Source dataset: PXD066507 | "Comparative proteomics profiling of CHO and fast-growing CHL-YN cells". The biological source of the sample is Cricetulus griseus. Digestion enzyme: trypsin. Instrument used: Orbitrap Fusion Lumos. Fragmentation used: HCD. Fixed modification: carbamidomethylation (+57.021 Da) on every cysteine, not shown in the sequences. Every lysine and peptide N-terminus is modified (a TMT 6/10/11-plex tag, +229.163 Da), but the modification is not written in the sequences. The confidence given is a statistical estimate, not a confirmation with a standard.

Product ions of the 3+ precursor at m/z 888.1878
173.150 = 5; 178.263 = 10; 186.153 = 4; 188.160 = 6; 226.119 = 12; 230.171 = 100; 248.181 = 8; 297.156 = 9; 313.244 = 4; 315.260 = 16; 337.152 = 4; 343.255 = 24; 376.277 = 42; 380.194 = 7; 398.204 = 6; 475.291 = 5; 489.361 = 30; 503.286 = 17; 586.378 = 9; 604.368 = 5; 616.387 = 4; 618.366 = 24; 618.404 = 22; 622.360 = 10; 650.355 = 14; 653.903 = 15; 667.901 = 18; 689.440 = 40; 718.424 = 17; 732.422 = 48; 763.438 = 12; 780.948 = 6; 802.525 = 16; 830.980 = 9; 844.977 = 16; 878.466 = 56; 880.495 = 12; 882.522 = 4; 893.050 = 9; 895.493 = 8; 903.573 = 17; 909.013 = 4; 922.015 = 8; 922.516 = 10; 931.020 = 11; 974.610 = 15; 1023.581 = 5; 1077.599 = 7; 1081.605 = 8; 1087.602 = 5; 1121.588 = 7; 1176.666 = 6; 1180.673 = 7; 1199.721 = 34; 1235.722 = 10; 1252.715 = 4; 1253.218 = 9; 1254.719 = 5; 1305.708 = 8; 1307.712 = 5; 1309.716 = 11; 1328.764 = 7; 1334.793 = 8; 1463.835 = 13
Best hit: LCFLDKVEPQATIAEIK
How sure: 99%
Alternative assignments: none found
Mods: only the fixed ones
Elemental formula: C113[13C]12H207N24[15N]3O33S
Share of listed intensity explained: 78%
Cleavages seen: 16 of 16
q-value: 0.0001
Peaks accounted for:
  226.119 internal-PQ
  230.171 cleaved tag
  297.156 internal-PQA
  315.260 a1
  343.255 b1
  376.277 y1
  398.204 internal-PQAT
  475.291 a2
  489.361 y2
  503.286 b2
  586.378 internal-LDK
  618.366 b6++
  618.404 y3
  622.360 a3
  650.355 b3
  667.901 b7++
  689.440 y4
  732.422 b8++
  763.438 b4
  780.948 b9++
  802.525 y5
  844.977 b10++
  878.466 b5
  880.495 b11++
  893.050 y12++
  903.573 y6
  922.015 b12-H2O++
  922.516 b12-H2O++ isotope
  931.020 b12++
  974.610 y7
  1087.602 b15++
  1199.721 y9
  1235.722 b6
  1328.764 y10
  1334.793 b7
  1463.835 b8